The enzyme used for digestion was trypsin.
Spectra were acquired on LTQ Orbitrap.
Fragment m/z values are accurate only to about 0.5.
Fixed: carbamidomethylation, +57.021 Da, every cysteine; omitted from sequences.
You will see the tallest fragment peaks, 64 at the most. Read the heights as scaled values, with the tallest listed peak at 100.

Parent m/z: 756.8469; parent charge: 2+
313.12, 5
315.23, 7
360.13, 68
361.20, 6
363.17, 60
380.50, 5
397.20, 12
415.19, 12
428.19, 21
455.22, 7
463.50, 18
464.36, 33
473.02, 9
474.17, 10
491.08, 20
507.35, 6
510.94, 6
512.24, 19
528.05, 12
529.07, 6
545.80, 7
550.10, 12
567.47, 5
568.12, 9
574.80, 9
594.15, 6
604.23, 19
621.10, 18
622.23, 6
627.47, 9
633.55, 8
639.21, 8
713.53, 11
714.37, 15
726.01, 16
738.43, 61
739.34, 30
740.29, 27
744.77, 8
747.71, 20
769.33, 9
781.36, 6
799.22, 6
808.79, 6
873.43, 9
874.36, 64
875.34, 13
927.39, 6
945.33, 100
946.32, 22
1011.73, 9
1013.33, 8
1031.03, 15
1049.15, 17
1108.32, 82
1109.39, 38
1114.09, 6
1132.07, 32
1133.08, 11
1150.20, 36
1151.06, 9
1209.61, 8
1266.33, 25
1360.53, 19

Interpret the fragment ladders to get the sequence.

Precursor at m/z 756.8469 and 2+, hence neutral mass 1511.679 Da.

Series: y; read from: C-terminus; start: water plus a proton (19.018):
y? 363.17: +344.15 = an unassigned stretch
y? 464.36: +101.19 = T
y? 627.47: +163.11 = Y
y? 714.37: +86.90 = S
y? 874.36: +159.99 = C(+57.02)
y? 945.33: +70.97 = A
y? 1108.32: +162.99 = Y
y? 1209.61: +101.29 = T
y? 1266.33: +56.72 = G
From: last y ion; to: whole peptide (MH+); difference: 246.36 = possibly D + M, or F + V, or M(+15.99) + V (order not shown)

We read the b series from the N-terminus, starting from a proton (1.007):
b? 568.12: +567.11 = an unassigned stretch
b? 639.21: +71.09 = A
b? 799.22: +160.01 = C(+57.02)
b? 1049.15: +249.93 = possibly H + L/I, or S + Y (order not shown)
b? 1150.20: +101.05 = T
b? 1360.53: +210.33 = possibly L/I + P (order not shown)
Final b -> MH+ less water: 134.15 = an unassigned stretch

Putting the steps together: (246.36 Da)GTYACSYT(210.33 Da)(134.15 Da). This is not a full sequence.

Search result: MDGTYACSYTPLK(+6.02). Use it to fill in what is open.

The gap of 246.36 is MD, calculated 246.067.
The gap of 210.33 is PL, calculated 210.137.
The gap of 134.15 is K(+6.02), calculated 134.115.
Whole peptide: calculated 1511.673 Da, measured 1511.679.

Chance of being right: 0.99
Matched peaks:
- y3, 363.17
- y4, 464.36
- y8++, 473.02
- y9-H2O++, 545.80
- b5-H2O, 550.10
- b5, 568.12
- b6-H2O, 621.10
- b6-H2O M+1, 622.23
- y5, 627.47
- y11++, 633.55
- b6, 639.21
- y6, 714.37
- precursor-H2O++, 747.71
- b7, 799.22
- y7, 874.36
- y7 M+1, 875.34
- y8-H2O, 927.39
- y8, 945.33
- y8 M+1, 946.32
- b9, 1049.15
- y9, 1108.32
- y9 M+1, 1109.39
- b10, 1150.20
- b10 M+1, 1151.06
- y10, 1209.61
- y11, 1266.33
- b12, 1360.53